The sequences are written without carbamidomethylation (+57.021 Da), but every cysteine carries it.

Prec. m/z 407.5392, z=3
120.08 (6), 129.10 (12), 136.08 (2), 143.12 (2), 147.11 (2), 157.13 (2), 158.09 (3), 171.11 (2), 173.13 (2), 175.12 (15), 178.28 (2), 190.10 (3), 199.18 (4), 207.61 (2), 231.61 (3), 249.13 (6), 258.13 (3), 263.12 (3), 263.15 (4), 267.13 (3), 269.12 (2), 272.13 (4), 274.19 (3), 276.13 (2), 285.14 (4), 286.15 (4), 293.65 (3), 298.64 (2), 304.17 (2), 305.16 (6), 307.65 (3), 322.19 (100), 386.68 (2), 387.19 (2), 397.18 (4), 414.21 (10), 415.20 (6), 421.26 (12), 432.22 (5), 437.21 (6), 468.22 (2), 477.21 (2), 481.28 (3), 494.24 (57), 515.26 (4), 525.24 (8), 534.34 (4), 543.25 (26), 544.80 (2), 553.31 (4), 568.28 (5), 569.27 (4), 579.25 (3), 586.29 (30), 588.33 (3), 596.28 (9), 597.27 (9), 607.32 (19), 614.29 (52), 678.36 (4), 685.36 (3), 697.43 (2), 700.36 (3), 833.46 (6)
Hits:
1. EREQALGDFR, probability 0.99
Elemental formula: C51H81N17O18 | Intensity explained: 75% | Bond coverage: 8 of 9 | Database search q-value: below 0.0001 | Protein: ATP-dependent RNA helicase DDX4 (Ddx4, Q61496) | Protein positions: 551-560 | Protein's organism: Mus musculus
Interpreted peaks:
* 322.19 = y2
* 494.24 = y4
* 614.29 = b5
* 586.29 = a5
* 543.25 = b4
* 607.32 = y5
* 175.12 = y1
* 414.21 = internal REQ
* 597.27 = b5-NH3
* 596.28 = b5-H2O
* 525.24 = b4-H2O
* 305.16 = y2-NH3
* 120.08 = imm F
* 415.20 = b3
* 437.21 = y3
* 515.26 = a4
* 397.18 = b3-H2O
* 272.13 = b4^2+
* 678.36 = y6
* 286.15 = b2
* 158.09 = y1-NH3
* 263.12 = b4-H2O^2+
* 307.65 = b5^2+
* 269.12 = b2-NH3
* 304.17 = y5^2+
* 477.21 = y4-NH3
* 298.64 = b5-H2O^2+
Probable second peptide in the scan: LGSKGNQIFVR/3 at m/z 406.90, with b2 171.11, y2 274.19, y3 421.26, y4 534.34, b7 685.36, y7 833.46

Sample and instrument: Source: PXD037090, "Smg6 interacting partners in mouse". organism=Mus musculus. Sample details: material: chromatoid body from testis; genotype: Smg6 germ-cell conditional knockout (Ngn3-Cre); extract: DDX4 immunoprecipitation (chromatoid body isolation). Peptides were generated by digestion with trypsin. Instrument used: LTQ Orbitrap Elite. Fragmentation used: HCD.